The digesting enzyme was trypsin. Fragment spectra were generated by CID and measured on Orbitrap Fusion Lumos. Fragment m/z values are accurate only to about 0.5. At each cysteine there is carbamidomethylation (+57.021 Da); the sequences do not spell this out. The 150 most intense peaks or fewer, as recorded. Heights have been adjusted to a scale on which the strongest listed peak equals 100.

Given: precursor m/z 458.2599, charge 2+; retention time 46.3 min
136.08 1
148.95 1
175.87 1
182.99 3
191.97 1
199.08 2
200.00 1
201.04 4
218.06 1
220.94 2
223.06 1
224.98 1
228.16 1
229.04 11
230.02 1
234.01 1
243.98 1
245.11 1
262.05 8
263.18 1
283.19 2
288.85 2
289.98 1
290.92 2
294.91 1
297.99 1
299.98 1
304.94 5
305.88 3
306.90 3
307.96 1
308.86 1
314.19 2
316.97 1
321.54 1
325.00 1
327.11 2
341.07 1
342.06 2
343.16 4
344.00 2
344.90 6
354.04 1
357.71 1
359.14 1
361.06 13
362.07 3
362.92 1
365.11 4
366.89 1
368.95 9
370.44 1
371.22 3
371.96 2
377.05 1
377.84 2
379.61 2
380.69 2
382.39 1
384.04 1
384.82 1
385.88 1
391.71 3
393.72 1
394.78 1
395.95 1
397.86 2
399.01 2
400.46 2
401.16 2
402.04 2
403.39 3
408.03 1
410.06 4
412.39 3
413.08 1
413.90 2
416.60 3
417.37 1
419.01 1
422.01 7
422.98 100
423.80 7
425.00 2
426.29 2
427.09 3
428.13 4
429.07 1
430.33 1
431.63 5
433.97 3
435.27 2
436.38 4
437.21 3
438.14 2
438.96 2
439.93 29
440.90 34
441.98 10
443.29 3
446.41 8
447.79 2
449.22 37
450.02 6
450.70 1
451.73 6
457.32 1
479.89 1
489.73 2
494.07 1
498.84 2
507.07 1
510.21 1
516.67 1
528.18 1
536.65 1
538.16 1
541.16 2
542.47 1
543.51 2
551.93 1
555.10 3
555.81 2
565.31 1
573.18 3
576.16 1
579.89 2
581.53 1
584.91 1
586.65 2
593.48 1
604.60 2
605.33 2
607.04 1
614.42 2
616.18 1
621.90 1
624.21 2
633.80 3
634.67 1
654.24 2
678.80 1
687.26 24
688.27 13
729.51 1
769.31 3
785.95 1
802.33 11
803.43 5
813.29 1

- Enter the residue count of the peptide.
  Its length is 8 residues.

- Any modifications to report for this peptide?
  Modifications to report: none.

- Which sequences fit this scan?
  {"IDNIVVDK": "95%"}

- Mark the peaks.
  201.04: a2 | 229.04: b2 | 262.05: y2 | 361.06: y3 | 362.07: y3 13C | 428.13: a4 | 449.22: p-H2O++ | 573.18: y5 | 687.26: y6 | 688.27: y6 13C | 769.31: b7 | 802.33: y7 | 803.43: y7 13C

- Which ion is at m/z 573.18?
  That peak, m/z 573.18, is y5: the last 5 residues (IVVDK), charge 1+.

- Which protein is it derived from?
  Uncharacterized protein (PIBRA_LOCUS6753, A0A9P0TJU5, Pieris brassicae), residues 460 to 467; the same sequence is also encoded elsewhere (other genes: 1).